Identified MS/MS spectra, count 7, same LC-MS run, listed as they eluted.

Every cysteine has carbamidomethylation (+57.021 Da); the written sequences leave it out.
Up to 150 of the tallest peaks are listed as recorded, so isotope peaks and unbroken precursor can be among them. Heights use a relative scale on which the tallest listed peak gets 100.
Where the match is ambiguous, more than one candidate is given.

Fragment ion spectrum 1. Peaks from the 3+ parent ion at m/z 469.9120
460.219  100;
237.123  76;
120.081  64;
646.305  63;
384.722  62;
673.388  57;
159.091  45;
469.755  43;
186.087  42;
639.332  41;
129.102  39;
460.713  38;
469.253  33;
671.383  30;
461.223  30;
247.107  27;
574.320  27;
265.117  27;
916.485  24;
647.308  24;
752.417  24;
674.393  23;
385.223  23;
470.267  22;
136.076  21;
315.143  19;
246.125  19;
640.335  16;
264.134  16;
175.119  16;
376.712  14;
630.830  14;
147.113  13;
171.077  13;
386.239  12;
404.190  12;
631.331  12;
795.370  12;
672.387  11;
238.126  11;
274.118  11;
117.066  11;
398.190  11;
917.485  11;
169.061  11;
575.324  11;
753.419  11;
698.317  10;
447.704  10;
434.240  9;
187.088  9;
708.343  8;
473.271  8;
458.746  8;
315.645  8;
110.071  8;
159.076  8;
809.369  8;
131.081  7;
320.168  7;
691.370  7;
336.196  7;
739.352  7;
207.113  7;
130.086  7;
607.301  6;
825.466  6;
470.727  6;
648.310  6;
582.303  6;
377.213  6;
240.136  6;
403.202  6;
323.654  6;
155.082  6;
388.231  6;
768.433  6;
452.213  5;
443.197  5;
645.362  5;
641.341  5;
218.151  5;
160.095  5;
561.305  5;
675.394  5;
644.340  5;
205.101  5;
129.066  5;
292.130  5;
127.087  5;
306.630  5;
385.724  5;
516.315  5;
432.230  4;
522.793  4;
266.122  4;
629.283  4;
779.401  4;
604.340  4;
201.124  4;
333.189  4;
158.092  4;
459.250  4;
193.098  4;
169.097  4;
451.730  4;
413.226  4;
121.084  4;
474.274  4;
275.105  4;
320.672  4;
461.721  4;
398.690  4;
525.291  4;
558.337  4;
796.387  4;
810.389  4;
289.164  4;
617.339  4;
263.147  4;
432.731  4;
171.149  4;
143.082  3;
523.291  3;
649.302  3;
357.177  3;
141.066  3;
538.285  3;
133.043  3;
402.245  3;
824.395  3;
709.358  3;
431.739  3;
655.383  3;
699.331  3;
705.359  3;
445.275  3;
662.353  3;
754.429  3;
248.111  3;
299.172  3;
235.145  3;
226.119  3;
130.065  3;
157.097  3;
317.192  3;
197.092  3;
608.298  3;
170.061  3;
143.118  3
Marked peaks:
m/z 175.12: y1 +R
m/z 333.19: y3 +AS
m/z 434.24: y4 +T
m/z 604.34: y6 +GL
m/z 691.37: y7 +S
m/z 916.49: y9 +PQ
m/z 458.75: y9++
m/z 522.79: y10++ +K
m/z 630.83: y12++ +SE
m/z 158.09: y1-NH3
m/z 207.11: a2
m/z 120.08: F immonium
m/z 121.08: F immonium iso1
m/z 459.25: y9++ iso1
m/z 523.29: y10++ iso1
m/z 631.33: y12++ iso1
m/z 917.49: y9 iso1
ID: FSEKPQSGLTASR (prob. 90%)
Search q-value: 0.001; Precursor neutral mass: 1406.714 Da

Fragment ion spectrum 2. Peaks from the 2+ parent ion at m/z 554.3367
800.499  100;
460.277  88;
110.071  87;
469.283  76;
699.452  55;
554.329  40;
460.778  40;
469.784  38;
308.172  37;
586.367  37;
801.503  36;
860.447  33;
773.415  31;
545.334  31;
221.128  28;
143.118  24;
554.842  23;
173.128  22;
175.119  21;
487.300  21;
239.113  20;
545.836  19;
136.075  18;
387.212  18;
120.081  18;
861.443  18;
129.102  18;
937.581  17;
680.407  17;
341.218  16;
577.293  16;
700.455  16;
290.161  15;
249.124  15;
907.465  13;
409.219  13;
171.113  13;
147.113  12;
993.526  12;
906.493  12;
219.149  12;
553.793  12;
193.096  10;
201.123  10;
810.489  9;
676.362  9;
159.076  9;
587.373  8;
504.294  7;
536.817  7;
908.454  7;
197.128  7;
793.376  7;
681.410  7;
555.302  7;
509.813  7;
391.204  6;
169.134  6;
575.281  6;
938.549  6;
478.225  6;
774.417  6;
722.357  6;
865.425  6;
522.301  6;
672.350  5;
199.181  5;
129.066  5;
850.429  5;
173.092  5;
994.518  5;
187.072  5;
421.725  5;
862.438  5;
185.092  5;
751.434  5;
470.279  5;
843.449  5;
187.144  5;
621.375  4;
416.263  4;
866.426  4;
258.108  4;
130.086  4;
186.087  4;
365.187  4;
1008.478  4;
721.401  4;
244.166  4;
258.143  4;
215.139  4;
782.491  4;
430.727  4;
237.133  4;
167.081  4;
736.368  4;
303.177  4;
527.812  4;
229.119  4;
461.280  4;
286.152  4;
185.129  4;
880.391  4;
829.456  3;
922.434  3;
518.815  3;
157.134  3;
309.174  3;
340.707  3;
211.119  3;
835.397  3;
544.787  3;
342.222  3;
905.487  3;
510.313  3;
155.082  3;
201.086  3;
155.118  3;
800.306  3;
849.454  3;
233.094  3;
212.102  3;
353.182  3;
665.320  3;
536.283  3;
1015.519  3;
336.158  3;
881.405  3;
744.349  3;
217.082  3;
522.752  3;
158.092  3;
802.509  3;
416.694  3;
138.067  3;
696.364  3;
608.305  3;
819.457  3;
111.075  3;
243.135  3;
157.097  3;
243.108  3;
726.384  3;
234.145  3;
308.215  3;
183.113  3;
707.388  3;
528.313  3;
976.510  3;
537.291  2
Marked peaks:
m/z 175.12: y1 +R
m/z 303.18: y2 +Q
m/z 416.26: y3 +L
m/z 487.30: y4 +A
m/z 586.37: y5 +V
m/z 699.45: y6 +L
m/z 800.50: y7 +T
m/z 469.28: y8++ +H
m/z 518.82: y9++ +V
m/z 171.11: b2 +AV
m/z 308.17: b3 +H
m/z 409.22: b4 +T
m/z 522.30: b5 +L
m/z 621.38: b6 +V
m/z 158.09: y1-NH3
m/z 286.15: y2-NH3
m/z 782.49: y7-H2O
m/z 460.28: y8-H2O++
m/z 509.81: y9-H2O++
m/z 290.16: b3-H2O
m/z 504.29: b5-H2O
m/z 143.12: a2
m/z 545.33: precursor-H2O++
m/z 157.13: internal-AL-CO
m/z 185.13: internal-AL
m/z 187.14: internal-TL-CO
m/z 197.13: internal-TL-H2O
m/z 211.12: internal-HT-CO
m/z 215.14: internal-TL
m/z 237.13: internal-VH
m/z 239.11: internal-HT
m/z 110.07: H immonium
m/z 111.08: H immonium iso1
m/z 309.17: b3 iso1
m/z 460.78: y8-H2O++ iso1
m/z 461.28: y8-H2O++ iso2
m/z 469.78: y8++ iso1
m/z 510.31: y9-H2O++ iso1
m/z 545.84: precursor-H2O++ iso1
m/z 587.37: y5 iso1
m/z 700.46: y6 iso1
m/z 801.50: y7 iso1
m/z 802.51: y7 iso2
ID: AVHTLVALQR (prob. 99%)
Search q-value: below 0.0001; Precursor neutral mass: 1106.659 Da

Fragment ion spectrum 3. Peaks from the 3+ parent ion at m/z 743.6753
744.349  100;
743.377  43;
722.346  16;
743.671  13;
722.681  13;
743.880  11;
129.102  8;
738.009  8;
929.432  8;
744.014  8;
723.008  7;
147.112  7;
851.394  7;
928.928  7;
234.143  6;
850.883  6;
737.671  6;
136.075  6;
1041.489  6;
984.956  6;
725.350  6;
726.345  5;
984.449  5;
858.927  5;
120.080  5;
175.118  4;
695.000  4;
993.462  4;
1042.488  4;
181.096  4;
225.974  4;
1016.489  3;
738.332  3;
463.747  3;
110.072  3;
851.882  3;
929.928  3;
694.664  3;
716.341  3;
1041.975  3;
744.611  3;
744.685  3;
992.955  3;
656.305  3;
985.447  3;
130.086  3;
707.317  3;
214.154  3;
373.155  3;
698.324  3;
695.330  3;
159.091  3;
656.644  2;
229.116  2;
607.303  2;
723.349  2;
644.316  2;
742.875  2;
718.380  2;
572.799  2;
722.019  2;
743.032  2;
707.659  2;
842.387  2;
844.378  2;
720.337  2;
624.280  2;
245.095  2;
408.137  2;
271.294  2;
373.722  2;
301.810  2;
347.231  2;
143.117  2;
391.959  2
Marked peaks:
m/z 147.11: y1 +K
m/z 234.14: y2 +S
m/z 347.23: y3 +I
m/z 718.38: y6 +LEE
m/z 463.75: y8++ +HA
m/z 850.88: y14++
m/z 928.93: y16++ +GV
m/z 992.96: y17++ +Q
m/z 1041.49: y18++ +P
m/z 694.66: y18+++
m/z 245.10: b2 +M[+15.9949]P
m/z 373.16: b3 +Q
m/z 1041.98: b18++
m/z 129.10: y1-H2O
m/z 130.09: y1-NH3
m/z 842.39: y14-NH3++
m/z 984.45: y17-NH3++
m/z 181.10: b2-CH4SO
m/z 737.67: precursor-H2O+++
m/z 743.67: precursor+++
m/z 110.07: H immonium
m/z 695.00: y18+++ iso1
m/z 695.33: y18+++ iso2
m/z 738.01: precursor-H2O+++ iso1
m/z 929.43: y16++ iso1
m/z 929.93: y16++ iso2
m/z 984.96: y17-NH3++ iso1
m/z 993.46: y17++ iso1
ID: M[+15.9949]PQGVCEQELDHALEEISK (prob. 90%)
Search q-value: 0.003; Precursor neutral mass: 2228.004 Da

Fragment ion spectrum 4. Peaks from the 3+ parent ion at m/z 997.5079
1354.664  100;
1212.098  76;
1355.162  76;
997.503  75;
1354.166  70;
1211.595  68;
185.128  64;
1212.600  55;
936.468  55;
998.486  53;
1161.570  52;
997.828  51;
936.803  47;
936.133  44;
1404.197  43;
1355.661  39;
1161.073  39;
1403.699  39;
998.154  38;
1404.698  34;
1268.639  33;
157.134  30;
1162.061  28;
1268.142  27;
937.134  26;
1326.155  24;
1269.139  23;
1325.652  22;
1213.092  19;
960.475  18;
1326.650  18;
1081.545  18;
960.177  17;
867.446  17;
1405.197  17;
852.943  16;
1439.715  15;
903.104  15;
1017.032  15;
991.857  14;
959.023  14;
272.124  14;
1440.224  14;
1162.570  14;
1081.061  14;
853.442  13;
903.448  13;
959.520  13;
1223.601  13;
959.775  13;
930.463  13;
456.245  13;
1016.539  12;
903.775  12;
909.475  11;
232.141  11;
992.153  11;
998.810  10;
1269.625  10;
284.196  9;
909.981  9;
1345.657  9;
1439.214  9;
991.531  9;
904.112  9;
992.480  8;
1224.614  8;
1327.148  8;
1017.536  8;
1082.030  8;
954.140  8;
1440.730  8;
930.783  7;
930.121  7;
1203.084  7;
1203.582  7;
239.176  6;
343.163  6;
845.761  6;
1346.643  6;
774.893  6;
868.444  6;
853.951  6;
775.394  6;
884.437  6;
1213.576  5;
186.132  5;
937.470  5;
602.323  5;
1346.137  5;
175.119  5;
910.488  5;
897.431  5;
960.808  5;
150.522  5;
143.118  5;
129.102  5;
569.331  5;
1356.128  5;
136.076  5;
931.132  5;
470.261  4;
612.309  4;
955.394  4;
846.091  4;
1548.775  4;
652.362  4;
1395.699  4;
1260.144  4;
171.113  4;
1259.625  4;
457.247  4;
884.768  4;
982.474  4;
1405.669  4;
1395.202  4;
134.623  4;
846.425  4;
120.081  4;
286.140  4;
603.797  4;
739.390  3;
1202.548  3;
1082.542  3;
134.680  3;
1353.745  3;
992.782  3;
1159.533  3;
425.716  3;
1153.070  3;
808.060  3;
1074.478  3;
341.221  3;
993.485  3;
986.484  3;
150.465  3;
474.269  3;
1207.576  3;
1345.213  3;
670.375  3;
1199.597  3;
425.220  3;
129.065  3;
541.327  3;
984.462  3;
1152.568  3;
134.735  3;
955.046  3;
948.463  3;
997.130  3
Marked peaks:
m/z 175.12: y1 +R
m/z 232.14: y2 +G
m/z 474.27: y4 +LE
m/z 602.32: y5 +Q
m/z 739.39: y6 +H
m/z 867.45: y7 +Q
m/z 982.47: y8 +D
m/z 1223.60: y10 +QL
m/z 612.31: y10++
m/z 1548.78: y13 +PLD
m/z 774.89: y13++
m/z 852.94: y14++ +R
m/z 909.48: y15++ +I
m/z 959.02: y16++ +V
m/z 1016.54: y17++ +D
m/z 1081.06: y18++ +E
m/z 1161.07: y19++ +C
m/z 1211.60: y20++ +T
m/z 1268.14: y21++ +L
m/z 1325.65: y22++ +D
m/z 1354.17: y23++ +G
m/z 903.10: y23+++
m/z 1403.70: y24++ +V
m/z 936.13: y24+++
m/z 1439.21: y25++ +A
m/z 185.13: b2 +IA
m/z 284.20: b3 +V
m/z 341.22: b4 +G
m/z 456.25: b5 +D
m/z 569.33: b6 +L
m/z 670.38: b7 +T
m/z 1074.48: b10 +CED
m/z 425.22: y7-H2O++
m/z 425.72: y7-NH3++
m/z 603.80: y10-NH3++
m/z 1152.57: y19-NH3++
m/z 1203.08: y20-NH3++
m/z 1259.63: y21-NH3++
m/z 1345.66: y23-NH3++
m/z 1395.20: y24-NH3++
m/z 652.36: b7-H2O
m/z 157.13: a2
m/z 997.50: precursor+++
m/z 143.12: internal-AV-CO
m/z 171.11: internal-AV
m/z 272.12: internal-VGD
m/z 286.14: internal-GDL
m/z 343.16: internal-AVGD
m/z 470.26: internal-LDQL
m/z 186.13: b2 iso1
m/z 457.25: b5 iso1
m/z 775.39: y13++ iso1
m/z 853.44: y14++ iso1
m/z 853.95: y14++ iso2
m/z 868.44: y7 iso1
m/z 909.98: y15++ iso1
m/z 910.49: y15++ iso2
m/z 936.47: y24+++ iso1
m/z 936.80: y24+++ iso2
m/z 937.13: y24+++ iso3
m/z 959.52: y16++ iso1
m/z 1153.07: y19-NH3++ iso1
m/z 1161.57: y19++ iso1
m/z 1162.06: y19++ iso2
m/z 1162.57: y19++ iso3
m/z 1203.58: y20-NH3++ iso1
m/z 1212.10: y20++ iso1
m/z 1212.60: y20++ iso2
m/z 1213.09: y20++ iso3
m/z 1224.61: y10 iso1
m/z 1268.64: y21++ iso1
m/z 1269.14: y21++ iso2
m/z 1326.16: y22++ iso1
m/z 1326.65: y22++ iso2
m/z 1327.15: y22++ iso3
m/z 1354.66: y23++ iso1
m/z 1355.16: y23++ iso2
m/z 1355.66: y23++ iso3
m/z 1395.70: y24-NH3++ iso1
m/z 1404.20: y24++ iso1
m/z 1404.70: y24++ iso2
m/z 1405.20: y24++ iso3
m/z 1439.72: y25++ iso1
m/z 1440.22: y25++ iso2
m/z 1440.73: y25++ iso3
ID: IAVGDLTCEDVIRPLDQLDQHQLEGR (prob. 99%)
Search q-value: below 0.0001; Precursor neutral mass: 2989.502 Da

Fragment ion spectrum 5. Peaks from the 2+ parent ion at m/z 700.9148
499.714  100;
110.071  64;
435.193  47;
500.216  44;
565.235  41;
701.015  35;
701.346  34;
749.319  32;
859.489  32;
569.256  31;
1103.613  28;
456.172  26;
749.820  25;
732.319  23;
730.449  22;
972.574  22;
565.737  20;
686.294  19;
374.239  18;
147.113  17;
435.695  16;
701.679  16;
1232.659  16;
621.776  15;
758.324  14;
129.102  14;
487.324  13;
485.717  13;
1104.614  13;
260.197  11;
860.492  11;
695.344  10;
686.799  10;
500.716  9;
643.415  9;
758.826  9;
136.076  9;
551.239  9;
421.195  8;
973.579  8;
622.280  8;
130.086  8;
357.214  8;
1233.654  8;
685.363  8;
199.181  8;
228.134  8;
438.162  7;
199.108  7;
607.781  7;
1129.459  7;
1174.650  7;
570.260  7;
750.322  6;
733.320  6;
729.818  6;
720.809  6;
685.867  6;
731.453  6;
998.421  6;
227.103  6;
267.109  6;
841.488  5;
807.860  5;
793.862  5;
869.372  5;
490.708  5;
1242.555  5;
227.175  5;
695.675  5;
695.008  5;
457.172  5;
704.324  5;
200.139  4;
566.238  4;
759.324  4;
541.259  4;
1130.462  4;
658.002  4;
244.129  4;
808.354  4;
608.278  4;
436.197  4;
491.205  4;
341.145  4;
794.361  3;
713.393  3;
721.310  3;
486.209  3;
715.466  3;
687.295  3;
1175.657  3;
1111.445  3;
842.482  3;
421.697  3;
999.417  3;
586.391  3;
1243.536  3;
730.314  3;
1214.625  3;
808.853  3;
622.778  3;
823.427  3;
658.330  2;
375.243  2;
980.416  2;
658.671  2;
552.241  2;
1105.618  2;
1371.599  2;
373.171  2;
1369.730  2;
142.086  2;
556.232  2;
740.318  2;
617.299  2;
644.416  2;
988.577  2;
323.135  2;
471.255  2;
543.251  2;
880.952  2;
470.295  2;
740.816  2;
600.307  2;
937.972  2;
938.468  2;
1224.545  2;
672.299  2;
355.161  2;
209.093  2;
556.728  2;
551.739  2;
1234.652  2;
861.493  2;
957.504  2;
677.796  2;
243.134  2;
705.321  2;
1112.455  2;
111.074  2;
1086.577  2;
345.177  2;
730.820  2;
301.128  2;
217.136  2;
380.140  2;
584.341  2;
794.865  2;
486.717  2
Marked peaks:
m/z 147.11: y1 +K
m/z 715.47: y7
m/z 988.58: y9 +CL
m/z 1103.61: y10 +D
m/z 1174.65: y11 +A
m/z 227.18: b2 +LL
m/z 129.10: y1-H2O
m/z 130.09: y1-NH3
m/z 200.14: y2-H2O
m/z 1086.58: y10-NH3
m/z 199.18: a2
m/z 1104.61: y10 iso1
m/z 1105.62: y10 iso2
m/z 1175.66: y11 iso1
ID: LLADCLTIVIAAK (prob. 90%)
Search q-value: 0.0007; Precursor neutral mass: 1399.815 Da

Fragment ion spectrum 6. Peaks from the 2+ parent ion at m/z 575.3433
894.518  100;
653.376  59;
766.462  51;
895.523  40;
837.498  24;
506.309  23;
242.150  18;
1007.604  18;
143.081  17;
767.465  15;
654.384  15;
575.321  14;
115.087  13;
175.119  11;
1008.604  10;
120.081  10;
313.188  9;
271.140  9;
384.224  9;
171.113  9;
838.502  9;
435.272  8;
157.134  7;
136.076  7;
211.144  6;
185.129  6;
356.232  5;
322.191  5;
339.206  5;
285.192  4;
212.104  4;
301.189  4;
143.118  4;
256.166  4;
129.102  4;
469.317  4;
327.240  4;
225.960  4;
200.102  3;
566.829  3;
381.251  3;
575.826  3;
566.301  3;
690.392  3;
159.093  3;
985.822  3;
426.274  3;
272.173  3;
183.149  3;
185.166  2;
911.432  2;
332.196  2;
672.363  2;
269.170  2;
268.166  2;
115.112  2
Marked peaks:
m/z 175.12: y1 +R
m/z 322.19: y2 +F
m/z 435.27: y3 +L
m/z 506.31: y4 +A
m/z 653.38: y5 +F
m/z 766.46: y6 +L
m/z 837.50: y7 +A
m/z 894.52: y8 +G
m/z 1007.60: y9 +L
m/z 143.08: b2 +AA
m/z 256.17: b3 +L
m/z 313.19: b4 +G
m/z 384.22: b5 +A
m/z 115.09: a2
m/z 285.19: a4
m/z 356.23: a5
m/z 566.83: precursor-NH3++
m/z 143.12: internal-LG-CO
m/z 157.13: internal-AL-CO
m/z 171.11: internal-LG
m/z 185.13: internal-AL
m/z 242.15: internal-ALG
m/z 332.20: internal-ALF
m/z 120.08: F immonium
m/z 654.38: y5 iso1
m/z 767.47: y6 iso1
m/z 838.50: y7 iso1
m/z 895.52: y8 iso1
m/z 1008.60: y9 iso1
ID: AALGALFALFR (prob. 99%)
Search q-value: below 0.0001; Precursor neutral mass: 1148.672 Da

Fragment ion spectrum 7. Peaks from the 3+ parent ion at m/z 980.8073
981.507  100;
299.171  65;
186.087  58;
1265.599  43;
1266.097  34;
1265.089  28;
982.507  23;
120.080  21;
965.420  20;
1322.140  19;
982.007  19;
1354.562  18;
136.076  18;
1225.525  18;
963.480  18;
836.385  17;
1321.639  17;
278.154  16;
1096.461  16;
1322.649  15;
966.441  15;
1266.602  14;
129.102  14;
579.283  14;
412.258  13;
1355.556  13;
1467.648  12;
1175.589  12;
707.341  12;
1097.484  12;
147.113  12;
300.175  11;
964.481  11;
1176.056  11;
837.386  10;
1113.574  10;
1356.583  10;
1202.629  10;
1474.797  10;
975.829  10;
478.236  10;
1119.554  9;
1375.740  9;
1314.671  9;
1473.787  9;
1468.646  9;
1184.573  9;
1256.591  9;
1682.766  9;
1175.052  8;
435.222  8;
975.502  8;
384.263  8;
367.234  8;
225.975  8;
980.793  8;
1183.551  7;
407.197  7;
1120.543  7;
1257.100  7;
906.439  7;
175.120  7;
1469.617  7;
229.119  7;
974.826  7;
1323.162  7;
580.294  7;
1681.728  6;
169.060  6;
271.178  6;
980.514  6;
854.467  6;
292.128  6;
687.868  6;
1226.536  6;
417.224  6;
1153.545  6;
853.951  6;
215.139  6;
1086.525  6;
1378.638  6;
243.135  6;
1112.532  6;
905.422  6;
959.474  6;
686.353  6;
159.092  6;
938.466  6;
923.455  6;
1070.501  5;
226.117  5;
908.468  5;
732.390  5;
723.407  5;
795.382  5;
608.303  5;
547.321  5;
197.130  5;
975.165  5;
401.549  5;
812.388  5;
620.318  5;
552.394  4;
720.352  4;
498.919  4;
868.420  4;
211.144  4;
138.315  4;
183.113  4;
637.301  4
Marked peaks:
m/z 147.11: y1 +K
m/z 278.15: y2 +M
m/z 407.20: y3 +E
m/z 478.24: y4 +A
m/z 579.28: y5 +T
m/z 707.34: y6 +Q
m/z 836.39: y7 +E
m/z 965.42: y8 +E
m/z 1096.46: y9 +M
m/z 1225.53: y10 +E
m/z 1354.56: y11 +E
m/z 1467.65: y12 +I
m/z 1681.73: y14 +DV
m/z 905.42: y15++ +K
m/z 1119.55: y19++
m/z 1183.55: y20++ +Q
m/z 1265.09: y21++ +Y
m/z 1321.64: y22++ +I
m/z 186.09: b2 +AN
m/z 299.17: b3 +L
m/z 412.26: b4 +I
m/z 687.87: b12++
m/z 1473.79: b13 +V
m/z 129.10: y1-H2O
m/z 1175.05: y20-NH3++
m/z 1256.59: y21-NH3++
m/z 169.06: b2-NH3
m/z 686.35: b6-NH3
m/z 1113.57: b10-H2O
m/z 271.18: a3
m/z 384.26: a4
m/z 974.83: precursor-H2O+++
m/z 197.13: internal-TL-H2O
m/z 215.14: internal-TL
m/z 243.14: internal-IE
m/z 292.13: internal-YQ
m/z 136.08: Y immonium
m/z 300.18: b3 iso1
m/z 837.39: y7 iso1
m/z 975.17: precursor-H2O+++ iso1
m/z 975.50: precursor-H2O+++ iso2
m/z 975.83: precursor-H2O+++ iso3
m/z 1226.54: y10 iso1
m/z 1257.10: y21-NH3++ iso1
m/z 1265.60: y21++ iso1
m/z 1266.10: y21++ iso2
m/z 1266.60: y21++ iso3
m/z 1322.14: y22++ iso1
m/z 1322.65: y22++ iso2
m/z 1323.16: y22++ iso3
m/z 1355.56: y11 iso1
m/z 1468.65: y12 iso1
m/z 1474.80: b13 iso1
ID: ANLIYQVDTLKDVIEEMEEQTAEMK (prob. 90%)
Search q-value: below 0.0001; Precursor neutral mass: 2939.400 Da

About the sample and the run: The sample was prepared from Scophthalmus maximus. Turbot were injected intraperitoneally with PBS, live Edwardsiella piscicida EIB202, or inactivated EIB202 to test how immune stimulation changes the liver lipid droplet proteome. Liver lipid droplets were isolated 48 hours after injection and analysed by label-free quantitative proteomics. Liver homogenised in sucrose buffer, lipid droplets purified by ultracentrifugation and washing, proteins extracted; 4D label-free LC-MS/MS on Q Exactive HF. Sample conditions: material: liver lipid droplets; time: 48 hours post-injection; treatment: PBS injection (control). The protein sample was treated with trypsin for digestion. Instrument used: Q Exactive HF. Fragmentation used: HCD.